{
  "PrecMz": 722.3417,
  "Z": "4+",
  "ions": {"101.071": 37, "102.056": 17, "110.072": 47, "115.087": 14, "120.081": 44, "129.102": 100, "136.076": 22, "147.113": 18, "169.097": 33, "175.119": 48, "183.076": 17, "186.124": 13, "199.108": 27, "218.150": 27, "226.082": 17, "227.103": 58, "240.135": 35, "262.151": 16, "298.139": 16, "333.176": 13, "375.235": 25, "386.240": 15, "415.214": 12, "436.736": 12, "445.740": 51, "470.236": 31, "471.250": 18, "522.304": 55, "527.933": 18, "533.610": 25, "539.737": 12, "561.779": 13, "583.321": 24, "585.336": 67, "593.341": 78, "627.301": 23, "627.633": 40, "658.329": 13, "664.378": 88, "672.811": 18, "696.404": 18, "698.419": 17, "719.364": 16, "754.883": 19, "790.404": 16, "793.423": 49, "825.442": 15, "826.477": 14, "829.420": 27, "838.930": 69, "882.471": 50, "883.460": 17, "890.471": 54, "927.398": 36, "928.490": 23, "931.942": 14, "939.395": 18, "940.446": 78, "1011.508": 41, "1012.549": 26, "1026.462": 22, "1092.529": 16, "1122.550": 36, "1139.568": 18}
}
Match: no confident match
Neutral mass: 2885.338 Da

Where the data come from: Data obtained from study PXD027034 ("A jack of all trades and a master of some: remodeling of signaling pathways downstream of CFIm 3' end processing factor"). Sample: Homo sapiens. Recorded for this sample: material: cultured cells (cell line). Measured on Q Exactive HF.